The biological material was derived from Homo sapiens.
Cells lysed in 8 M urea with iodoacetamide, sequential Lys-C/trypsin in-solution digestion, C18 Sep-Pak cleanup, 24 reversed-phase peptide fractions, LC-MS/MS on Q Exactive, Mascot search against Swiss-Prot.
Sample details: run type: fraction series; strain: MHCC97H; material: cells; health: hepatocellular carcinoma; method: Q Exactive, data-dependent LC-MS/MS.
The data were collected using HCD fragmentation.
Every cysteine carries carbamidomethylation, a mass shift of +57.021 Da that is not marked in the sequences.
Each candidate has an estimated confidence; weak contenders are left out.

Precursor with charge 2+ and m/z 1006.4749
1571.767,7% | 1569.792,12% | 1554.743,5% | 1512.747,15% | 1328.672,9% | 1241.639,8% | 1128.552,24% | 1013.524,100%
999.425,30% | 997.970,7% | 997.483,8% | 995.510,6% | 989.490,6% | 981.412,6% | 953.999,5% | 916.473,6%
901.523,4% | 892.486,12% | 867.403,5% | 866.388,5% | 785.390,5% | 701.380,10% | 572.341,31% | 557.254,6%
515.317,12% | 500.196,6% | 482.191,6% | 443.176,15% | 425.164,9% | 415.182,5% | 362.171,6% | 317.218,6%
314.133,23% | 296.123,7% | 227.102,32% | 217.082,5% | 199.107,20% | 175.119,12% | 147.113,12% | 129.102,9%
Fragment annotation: 1013.524 is y10; 227.102 is b2; 572.341 is y6; 999.425 is b10; 1128.552 is y11; 314.133 is b3; 199.107 is a2; 1512.747 is y15; 443.176 is b4; 515.317 is y5; 147.113 is y1; 1569.792 is y16; 701.380 is y7; 1328.672 is y13; 129.102 is y1-H2O; 425.164 is b4-H2O; 1241.639 is y12; 296.123 is b3-H2O; 997.970 is precursor-NH3++; 317.218 is y3; 482.191 is b5-H2O; 981.412 is b10-H2O; 916.473 is y9; 500.196 is b5; 995.510 is y10-H2O; 866.388 is b9-H2O; 217.082 is int ES; 415.182 is a4; 785.390 is y16++
Best match: PESEGPSSLDPSQEGPTGLK [confident, 99%]
Elemental formula: C84H134N22O35; Theoretical neutral mass: 2010.9382 Da; Precursor error: -1.5 ppm; Explained intensity: 85%; Protein match: Sequestosome-1 (SQSTM1, Q13501); Residues: 359-378; Organism: Homo sapiens; Precursor neutral mass: 2010.935 Da; Order taken from the database: P1-E2, P6-S7, S12-Q13, P16-T17, G18-L19